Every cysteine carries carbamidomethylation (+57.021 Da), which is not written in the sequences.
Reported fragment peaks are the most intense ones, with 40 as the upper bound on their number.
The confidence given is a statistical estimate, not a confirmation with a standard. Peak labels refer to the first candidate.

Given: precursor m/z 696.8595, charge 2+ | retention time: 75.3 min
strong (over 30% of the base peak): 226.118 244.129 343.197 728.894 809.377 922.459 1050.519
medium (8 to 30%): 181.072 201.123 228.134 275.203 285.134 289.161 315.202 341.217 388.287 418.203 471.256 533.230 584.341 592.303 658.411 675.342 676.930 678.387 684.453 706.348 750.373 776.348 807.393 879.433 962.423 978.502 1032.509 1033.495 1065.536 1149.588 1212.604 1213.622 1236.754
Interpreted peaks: 289.16 = y2 | 418.20 = y3 | 533.23 = y4 | 809.38 = y6 | 922.46 = y7 | 1050.52 = y8 | 1149.59 = y9 | 244.13 = b2 | 343.20 = b3 | 471.26 = b4 | 584.34 = b5 | 1032.51 = y8-H2O | 1033.50 = y8-NH3 | 226.12 = b2-H2O | 315.20 = a3 | 228.13 = int. VQ | 341.22 = int. LVQ
Possible sequences:
* (+43.01)-SLVQIIYDENR	0.50
* (+43.01)-SIVQIIYDENR	0.50
I/L variants: identical fragment masses.
Observed mass: 1391.704 Da

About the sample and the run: The sample was taken from Homo sapiens. Sample conditions: strain: BT-474; material: cultured breast cancer cells; extract: full proteome, hydrophilic strong anion exchange fractionation; fraction: 13. Enzyme used for proteolysis: trypsin. MS2 fragmentation method: HCD.